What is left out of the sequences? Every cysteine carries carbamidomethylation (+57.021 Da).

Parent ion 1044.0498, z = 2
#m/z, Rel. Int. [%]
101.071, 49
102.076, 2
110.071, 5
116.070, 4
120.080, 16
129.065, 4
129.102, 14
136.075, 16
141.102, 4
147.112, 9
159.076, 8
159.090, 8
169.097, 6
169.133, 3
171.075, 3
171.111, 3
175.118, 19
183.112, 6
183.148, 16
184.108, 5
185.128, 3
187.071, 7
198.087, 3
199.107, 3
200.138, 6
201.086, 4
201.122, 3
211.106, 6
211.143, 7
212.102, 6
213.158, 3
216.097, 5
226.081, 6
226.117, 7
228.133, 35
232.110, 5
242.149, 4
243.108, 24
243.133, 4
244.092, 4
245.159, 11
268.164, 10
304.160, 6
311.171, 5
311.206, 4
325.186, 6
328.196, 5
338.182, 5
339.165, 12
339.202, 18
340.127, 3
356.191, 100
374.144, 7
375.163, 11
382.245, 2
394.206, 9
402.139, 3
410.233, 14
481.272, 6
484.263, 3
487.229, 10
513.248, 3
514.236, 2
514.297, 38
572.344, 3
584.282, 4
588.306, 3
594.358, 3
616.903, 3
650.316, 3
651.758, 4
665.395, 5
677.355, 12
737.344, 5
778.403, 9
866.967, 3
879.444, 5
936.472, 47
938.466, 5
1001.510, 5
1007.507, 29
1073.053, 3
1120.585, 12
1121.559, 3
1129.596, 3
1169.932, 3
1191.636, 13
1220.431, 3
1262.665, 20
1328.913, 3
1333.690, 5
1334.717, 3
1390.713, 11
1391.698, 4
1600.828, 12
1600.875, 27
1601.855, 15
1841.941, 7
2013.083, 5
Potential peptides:
1. INQMPLGAAALAGTTYPIER (0.99)
Molecular formula: C92H151N25O28S
Calculated mass: 2086.0881 Da
Error: -1.5 ppm
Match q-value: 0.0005
Residues whose order the peaks leave open: I1-N2, P17-I18
Fragment annotation: 175.118 = y1+; 304.160 = y2+; 514.297 = y4+; 677.355 = y5+; 778.403 = y6+; 879.444 = y7+; 936.472 = y8+; 1007.507 = y9+; 1120.585 = y10+; 1191.636 = y11+; 1262.665 = y12+; 1333.690 = y13+; 1390.713 = y14+; 1600.875 = y16+; 228.133 = b2+; 356.191 = b3+; 487.229 = b4+; 584.282 = b5+; 1841.941 = y18-H2O+; 211.106 = b2-NH3+; 338.182 = b3-H2O+; 339.165 = b3-NH3+; 200.138 = a2+; 328.196 = a3+; 129.065 = GA internal; 159.076 = GT internal; 171.111 = LG internal; 183.148 = PL-CO internal; 185.128 = AL internal; 211.143 = PL internal; 242.149 = LGA internal; 243.108 = NQ internal; 243.133 = IE internal; 268.164 = PLG internal; 339.202 = PLGA internal; 374.144 = NQM internal; 481.272 = PLGAAA internal; 101.071 = imm Q; 136.075 = imm Y; 102.076 = imm Q 13C

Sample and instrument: Peptides were produced with trypsin as the protease. Instrument | Q Exactive. Fragment peaks have been charge-reduced to 1+ wherever their charge could be determined.